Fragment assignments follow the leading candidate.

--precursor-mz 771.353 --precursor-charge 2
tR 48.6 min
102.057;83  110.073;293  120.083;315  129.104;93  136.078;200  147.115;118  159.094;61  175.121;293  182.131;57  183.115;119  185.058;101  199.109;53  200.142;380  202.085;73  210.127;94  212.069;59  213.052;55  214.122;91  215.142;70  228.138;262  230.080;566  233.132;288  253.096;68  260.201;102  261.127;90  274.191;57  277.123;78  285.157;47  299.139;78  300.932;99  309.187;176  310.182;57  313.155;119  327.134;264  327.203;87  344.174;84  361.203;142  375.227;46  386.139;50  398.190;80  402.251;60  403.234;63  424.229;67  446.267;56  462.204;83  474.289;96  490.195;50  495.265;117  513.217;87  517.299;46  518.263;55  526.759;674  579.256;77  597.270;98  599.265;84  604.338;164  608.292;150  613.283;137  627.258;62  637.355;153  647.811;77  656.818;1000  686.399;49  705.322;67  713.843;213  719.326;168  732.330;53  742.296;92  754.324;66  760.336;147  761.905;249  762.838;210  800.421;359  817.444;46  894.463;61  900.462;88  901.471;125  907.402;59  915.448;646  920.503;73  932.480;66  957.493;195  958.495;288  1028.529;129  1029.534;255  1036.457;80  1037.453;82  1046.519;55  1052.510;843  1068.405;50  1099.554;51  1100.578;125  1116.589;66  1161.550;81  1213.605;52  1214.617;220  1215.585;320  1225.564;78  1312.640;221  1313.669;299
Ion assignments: 110.073 (Imm-H), 136.078 (Imm-Y), 159.094 (Imm-W), 175.121 (y1), 202.085 (a2), 212.069 (b2-H2O), 213.052 (b2-NH3), 230.080 (b2), 233.132 (internal PY-CO), 253.096 (internal HD), 261.127 (internal PY), 299.139 (a3), 327.134 (b3), 344.174 (y2-NH3), 361.203 (y2), 398.190 (internal PYH), 462.204 (a4), 474.289 (y3), 490.195 (b4), 513.217 (internal PYHD), 526.759 (y7++), 599.265 (a5), 608.292 (y8++), 627.258 (b5), 637.355 (y4), 647.811 (y9-H2O++), 656.818 (y9++), 705.322 (y10-NH3++), 713.843 (y10++), 742.296 (b6), 762.838 (prec-NH3++), 800.421 (y5), 915.448 (y6), 1052.510 (y7), 1215.585 (y8), 1312.640 (y9)
Top hit: DNPYHDYYIWR
Probability correct: 99%
PTMs: none
Chemical formula: C73H92N18O20
Theoretical neutral mass: 1540.6735 Da
Share of listed intensity explained: 54%
Backbone bonds with an ion: 10 of 10
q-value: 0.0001
From protein: Alpha,alpha-phosphotrehalase (treC, A0A1D2LT62)
Protein positions: 119-129
Organism: Brochothrix thermosphacta
Probably co-isolated: QVVNAAGPWVDEVR/2 at m/z 770.41, with 228.138 (b2), 274.191 (y2), 403.234 (y3), 518.263 (y4), 957.493 (y8), 1028.529 (y9), 1213.605 (y11)

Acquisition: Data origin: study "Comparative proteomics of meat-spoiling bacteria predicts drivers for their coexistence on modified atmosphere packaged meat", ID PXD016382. Sample conditions: material: bacterial cells; medium: meat simulation medium; time: exponential growth phase. Peptides were produced with trypsin as the protease. Fragment spectra were generated by HCD and measured on Q Exactive HF-X.